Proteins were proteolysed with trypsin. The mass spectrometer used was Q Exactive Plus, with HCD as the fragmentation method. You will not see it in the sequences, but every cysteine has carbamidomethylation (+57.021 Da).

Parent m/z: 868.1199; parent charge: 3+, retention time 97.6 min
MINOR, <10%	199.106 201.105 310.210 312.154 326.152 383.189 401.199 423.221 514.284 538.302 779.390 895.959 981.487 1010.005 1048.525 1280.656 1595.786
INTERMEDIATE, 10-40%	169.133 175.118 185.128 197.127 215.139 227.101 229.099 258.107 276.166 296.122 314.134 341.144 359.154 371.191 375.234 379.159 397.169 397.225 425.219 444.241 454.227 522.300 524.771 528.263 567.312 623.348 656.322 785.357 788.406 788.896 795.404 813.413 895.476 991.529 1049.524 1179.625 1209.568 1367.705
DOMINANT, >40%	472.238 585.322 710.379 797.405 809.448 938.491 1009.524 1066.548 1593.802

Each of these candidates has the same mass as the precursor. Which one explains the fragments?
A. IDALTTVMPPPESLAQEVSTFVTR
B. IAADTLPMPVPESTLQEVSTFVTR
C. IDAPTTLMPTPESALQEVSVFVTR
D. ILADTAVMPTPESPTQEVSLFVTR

The answer is B. How many b and y ions match? 10 for A, 19 for B, 4 for C and 9 for D.

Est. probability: 0.99
Assigned peaks:
m/z 175.118: y1
m/z 276.166: y2
m/z 375.234: y3
m/z 522.300: y4
m/z 623.348: y5
m/z 710.379: y6
m/z 809.448: y7
m/z 938.491: y8
m/z 1066.548: y9
m/z 1179.625: y10
m/z 1367.705: y12
m/z 1593.802: y14
m/z 797.405: y14(2+)
m/z 185.128: b2
m/z 371.191: b4
m/z 472.238: b5
m/z 585.322: b6
m/z 813.413: b8
m/z 1009.524: b10
m/z 1049.524: y9-17
m/z 524.771: y9-18(2+)
m/z 788.406: y14-18(2+)
m/z 788.896: y14-17(2+)
m/z 454.227: b5-18
m/z 567.312: b6-18
m/z 795.404: b8-18
m/z 991.529: b10-18
m/z 444.241: a5
m/z 169.133: int. PV-28
m/z 197.127: int. PV
m/z 199.106: int. PE-28
m/z 201.105: int. PM-28
m/z 215.139: int. TL
m/z 227.101: int. PE
m/z 229.099: int. PM
m/z 258.107: int. QE
m/z 296.122: int. PES-18
m/z 314.134: int. PES
m/z 326.152: int. PMP
m/z 359.154: int. AADT
m/z 401.199: int. ADTL
m/z 423.221: int. PVPE
m/z 425.219: int. PMPV
m/z 528.263: int. PESTL
m/z 656.322: int. PESTLQ